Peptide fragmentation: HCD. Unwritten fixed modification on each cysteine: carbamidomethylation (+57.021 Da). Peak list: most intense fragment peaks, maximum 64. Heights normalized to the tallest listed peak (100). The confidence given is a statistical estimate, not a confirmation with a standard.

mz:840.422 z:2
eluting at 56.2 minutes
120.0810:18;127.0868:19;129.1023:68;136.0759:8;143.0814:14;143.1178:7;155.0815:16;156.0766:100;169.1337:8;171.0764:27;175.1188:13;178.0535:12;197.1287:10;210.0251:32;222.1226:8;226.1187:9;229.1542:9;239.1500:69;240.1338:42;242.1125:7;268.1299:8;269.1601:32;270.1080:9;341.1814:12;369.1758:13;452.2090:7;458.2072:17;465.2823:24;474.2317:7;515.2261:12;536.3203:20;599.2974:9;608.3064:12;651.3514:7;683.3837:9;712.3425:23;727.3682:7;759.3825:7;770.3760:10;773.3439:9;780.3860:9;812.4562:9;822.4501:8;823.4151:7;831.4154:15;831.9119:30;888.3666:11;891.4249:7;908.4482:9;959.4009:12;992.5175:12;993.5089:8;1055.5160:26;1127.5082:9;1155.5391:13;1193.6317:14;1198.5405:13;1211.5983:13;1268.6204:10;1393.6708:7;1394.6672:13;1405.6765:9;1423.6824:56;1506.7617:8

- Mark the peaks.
  156.0766	y1 +H
269.1601	y2 +I
465.2823	y4 +PV
536.3203	y5 +A
651.3514	y6 +D
780.3860	y7 +E
908.4482	y8 +Q
1055.5160	y9 +F
1211.5983	y11 +GV
1423.6824	y13 +PD
712.3425	y13 2+
891.4249	y8-NH3
1405.6765	y13-H2O
239.1500	b2-H2O
240.1338	b2-NH3
452.2090	b4-NH3
608.3064	b6-NH3
1127.5082	b10-NH3
1198.5405	b11-NH3
1393.6708	b13-H2O
1394.6672	b13-NH3
1506.7617	b14-H2O
831.4154	parent-H2O 2+
831.9119	parent-NH3 2+
169.1337	internal-PV-CO
197.1287	internal-PV
270.1080	internal-PDG
341.1814	internal-KPD
369.1758	internal-PDGV
120.0810	imm. F

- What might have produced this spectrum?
  QKPDGVFQEDAPVIH [firm, 99%]

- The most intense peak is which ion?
  mz=156.0766; ion=y1; description=the last residue (H), charge 1+

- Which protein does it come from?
  Complement C3 (C3, P01024), residues 1112 to 1126.

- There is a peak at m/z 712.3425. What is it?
  Ion y13 2+ is the peak at m/z 712.3425: the last 13 residues (PDGVFQEDAPVIH), charge 2+.